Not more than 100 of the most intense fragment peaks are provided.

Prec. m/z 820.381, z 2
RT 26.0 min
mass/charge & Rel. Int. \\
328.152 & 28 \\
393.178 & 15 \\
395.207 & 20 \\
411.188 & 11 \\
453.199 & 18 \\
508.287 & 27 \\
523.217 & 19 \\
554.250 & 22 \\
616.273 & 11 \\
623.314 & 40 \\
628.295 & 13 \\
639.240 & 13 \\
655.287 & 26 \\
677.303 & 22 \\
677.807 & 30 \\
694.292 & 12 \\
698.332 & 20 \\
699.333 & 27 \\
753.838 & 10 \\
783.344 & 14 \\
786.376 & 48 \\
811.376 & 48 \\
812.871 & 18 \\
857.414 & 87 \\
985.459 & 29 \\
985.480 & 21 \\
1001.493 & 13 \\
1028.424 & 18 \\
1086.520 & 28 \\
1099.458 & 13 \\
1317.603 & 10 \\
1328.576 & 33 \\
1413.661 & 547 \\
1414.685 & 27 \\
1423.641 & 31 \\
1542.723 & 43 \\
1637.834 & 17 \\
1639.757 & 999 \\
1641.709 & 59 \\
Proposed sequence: PEPETTQAYDLGYR [high, 99%]
Modifications: none; Calculated monoisotopic mass: 1638.7526 Da; Intensity explained: 82%; Bond coverage: 10 of 13; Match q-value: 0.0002; From protein: TonB-dependent receptor (CCNA_00210, A0A0H3C4Q2); Protein positions: 592-605; Residues whose order the peaks leave open: P3-E4, G12-R14
Interpreted peaks: y(3) = 395.21; y(4) = 508.29; y(5) = 623.31; y(6) = 786.38; y(7) = 857.41; y(8) = 985.48; y(9) = 1086.52; y(12) = 1413.66; y(13) = 1542.72; b(4) = 453.20; b(5) = 554.25; b(6) = 655.29; b(7) = 783.34; y(12)-H2O++ = 698.33; precursor-H2O++ = 811.38; precursor = 1639.76; int PET = 328.15; int PETTQA = 628.30

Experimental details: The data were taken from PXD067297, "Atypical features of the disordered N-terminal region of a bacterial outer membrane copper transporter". This sample is of Caulobacter vibrioides NA1000 origin. Sample conditions: strain: NA1000; medium: PYE. Proteins were cut into peptides with trypsin. Source instrument: timsTOF Pro.